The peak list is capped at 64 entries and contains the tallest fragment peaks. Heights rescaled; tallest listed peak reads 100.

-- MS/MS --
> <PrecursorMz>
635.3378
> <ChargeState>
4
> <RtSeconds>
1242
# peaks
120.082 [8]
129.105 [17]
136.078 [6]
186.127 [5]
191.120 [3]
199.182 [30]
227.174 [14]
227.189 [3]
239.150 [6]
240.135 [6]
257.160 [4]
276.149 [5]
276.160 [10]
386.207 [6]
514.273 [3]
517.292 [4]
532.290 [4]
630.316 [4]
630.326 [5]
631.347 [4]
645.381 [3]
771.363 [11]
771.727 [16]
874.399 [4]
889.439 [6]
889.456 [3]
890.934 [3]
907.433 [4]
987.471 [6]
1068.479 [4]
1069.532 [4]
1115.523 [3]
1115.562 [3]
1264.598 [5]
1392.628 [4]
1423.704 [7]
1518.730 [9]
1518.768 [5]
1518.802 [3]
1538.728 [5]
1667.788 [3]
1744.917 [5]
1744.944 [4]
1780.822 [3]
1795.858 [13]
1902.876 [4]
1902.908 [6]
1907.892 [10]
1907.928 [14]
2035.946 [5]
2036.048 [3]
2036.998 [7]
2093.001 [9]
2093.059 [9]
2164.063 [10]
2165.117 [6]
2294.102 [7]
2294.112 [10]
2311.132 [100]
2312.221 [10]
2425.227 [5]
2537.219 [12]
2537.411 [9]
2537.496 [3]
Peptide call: LIFAGKQLEDGRTLSDYNIQKE
ID confidence: 0.99
Runners-up: nothing close
Formula: C112H180N30O37; Precursor mass error: +3.7 ppm; Backbone bonds with an ion: 12 of 21; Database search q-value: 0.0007; Precursor neutral mass: 2537.322 Da; Order not fixed by the main ion series: A4-G5, K6-Q7, G11-D16, I19-Q20, K21-E22
Ion assignments: {"a2": 199.182, "b2": 227.174, "y2": 276.160, "y20-H2O": 2294.112, "imm(F)": 120.082, "y17": 2036.998, "y12": 1423.704, "y19": 2165.117, "imm(Y)": 136.078, "y3-H2O": 386.207, "y13": 1538.728, "y21": 2425.227, "b16": 1744.917, "y5": 631.347, "int AGK": 257.160, "y4": 517.292, "y15^2+": 890.934, "y14": 1667.788}

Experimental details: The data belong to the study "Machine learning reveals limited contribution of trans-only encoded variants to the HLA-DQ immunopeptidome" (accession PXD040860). Species sampled: Homo sapiens. Recorded for this sample: run type: fraction series; strain: IHW09084; material: HLA-homozygous B lymphoblastoid cells; medium: RPMI with 15% fetal bovine serum and sodium pyruvate; extract: HLA-DQ-bound peptides (SPVL3 antibody affinity eluate); fraction: RP-HPLC fraction 21. These are peptides measured without any protease digest. The mass spectrometer was TripleTOF 5600.